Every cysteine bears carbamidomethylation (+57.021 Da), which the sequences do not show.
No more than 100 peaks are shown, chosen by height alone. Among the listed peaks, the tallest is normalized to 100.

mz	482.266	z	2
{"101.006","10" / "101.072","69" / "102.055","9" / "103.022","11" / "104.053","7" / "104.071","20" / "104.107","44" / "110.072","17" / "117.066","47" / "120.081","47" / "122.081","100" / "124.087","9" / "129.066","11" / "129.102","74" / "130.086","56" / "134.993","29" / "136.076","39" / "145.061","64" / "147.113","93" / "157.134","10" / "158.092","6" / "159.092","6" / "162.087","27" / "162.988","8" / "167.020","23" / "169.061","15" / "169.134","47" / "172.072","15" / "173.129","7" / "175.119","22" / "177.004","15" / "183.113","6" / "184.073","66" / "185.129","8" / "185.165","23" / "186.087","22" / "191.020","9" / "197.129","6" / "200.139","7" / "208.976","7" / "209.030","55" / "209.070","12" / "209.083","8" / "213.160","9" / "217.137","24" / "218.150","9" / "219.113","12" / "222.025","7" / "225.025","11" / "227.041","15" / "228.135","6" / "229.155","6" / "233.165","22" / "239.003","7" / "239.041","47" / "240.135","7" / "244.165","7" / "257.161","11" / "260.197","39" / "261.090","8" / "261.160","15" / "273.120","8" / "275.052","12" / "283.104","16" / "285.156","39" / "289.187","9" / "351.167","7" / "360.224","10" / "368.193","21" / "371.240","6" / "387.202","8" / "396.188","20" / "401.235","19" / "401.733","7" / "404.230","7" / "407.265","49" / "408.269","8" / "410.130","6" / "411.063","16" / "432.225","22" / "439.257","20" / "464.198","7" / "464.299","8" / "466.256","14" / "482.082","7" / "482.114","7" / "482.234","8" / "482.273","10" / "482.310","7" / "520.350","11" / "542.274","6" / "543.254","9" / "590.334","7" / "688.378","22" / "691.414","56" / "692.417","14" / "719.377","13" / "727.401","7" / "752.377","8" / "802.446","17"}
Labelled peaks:
ion	m/z
y1	147.113
y2	260.197
y3	407.265
y4	520.350
y6	691.414
b2	145.061
b3	273.120
y1-H2O	129.102
y1-NH3	130.086
y7-NH3	802.446
a2	117.066
int. GNI	285.156
int. GNIF	432.225
imm(Q)	101.072
imm(F)	120.081
y3 13C	408.269
y6 13C	692.417
Proposed peptide: SGQGNIFIK
Conf.: almost certain
Chemical formula: C43H70N12O13
Theoretical neutral mass: 962.5185 Da
Share of listed intensity explained: 36%
Cleavages seen: 6 of 8
Neutral mass: 962.517 Da
Stretches of unproven order: S1-G2, G4-N5

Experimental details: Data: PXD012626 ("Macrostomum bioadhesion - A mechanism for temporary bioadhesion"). The sample under study is from Macrostomum lignano. Experimental condition: strain: DV1. The proteins underwent trypsin digestion. The spectra come from Q Exactive, and fragmentation was by HCD.